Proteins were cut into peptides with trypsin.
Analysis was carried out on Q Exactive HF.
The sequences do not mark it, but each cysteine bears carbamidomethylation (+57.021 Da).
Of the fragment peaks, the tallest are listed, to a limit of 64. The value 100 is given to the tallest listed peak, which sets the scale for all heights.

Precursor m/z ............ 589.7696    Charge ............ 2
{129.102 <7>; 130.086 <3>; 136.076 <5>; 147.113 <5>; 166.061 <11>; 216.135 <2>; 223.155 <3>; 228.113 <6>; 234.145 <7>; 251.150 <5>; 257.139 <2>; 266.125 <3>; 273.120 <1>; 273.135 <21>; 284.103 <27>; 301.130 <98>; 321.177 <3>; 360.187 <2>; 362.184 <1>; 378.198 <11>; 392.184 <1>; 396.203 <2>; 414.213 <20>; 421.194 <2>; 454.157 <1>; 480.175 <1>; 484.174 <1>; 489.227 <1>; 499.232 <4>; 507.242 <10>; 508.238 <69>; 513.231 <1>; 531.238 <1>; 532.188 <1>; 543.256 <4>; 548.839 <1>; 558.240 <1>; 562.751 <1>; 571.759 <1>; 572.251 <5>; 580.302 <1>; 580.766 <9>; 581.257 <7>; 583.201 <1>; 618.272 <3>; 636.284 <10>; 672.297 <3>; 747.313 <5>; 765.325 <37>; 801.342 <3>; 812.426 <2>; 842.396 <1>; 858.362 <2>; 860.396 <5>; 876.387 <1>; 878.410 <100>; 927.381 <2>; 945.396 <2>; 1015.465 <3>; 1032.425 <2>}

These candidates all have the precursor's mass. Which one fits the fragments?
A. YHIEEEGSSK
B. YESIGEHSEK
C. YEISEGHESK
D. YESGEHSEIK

YHIEEEGSSK, choice A. Matched b and y fragment ions: 18 for A, 4 for B, 6 for C and 4 for D.

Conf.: firm
Matched peaks: [(129.102, "y1-18"), (130.086, "y1-17"), (136.076, "Imm-Y"), (147.113, "y1"), (216.135, "y2-18"), (223.155, "int. HI-28"), (234.145, "y2"), (251.150, "int. HI"), (273.135, "a2"), (301.130, "b2"), (321.177, "y3"), (360.187, "y4-18"), (378.198, "y4"), (396.203, "b3-18"), (414.213, "b3"), (489.227, "y5-18"), (499.232, "y9-18(2+)"), (507.242, "y5"), (508.238, "y9(2+)"), (543.256, "b4"), (580.766, "prec-18(2+)"), (581.257, "prec-17(2+)"), (618.272, "y6-18"), (636.284, "y6"), (672.297, "b5"), (747.313, "y7-18"), (765.325, "y7"), (801.342, "b6"), (858.362, "b7"), (860.396, "y8-18"), (878.410, "y8"), (927.381, "b8-18"), (945.396, "b8"), (1015.465, "y9"), (1032.425, "b9")]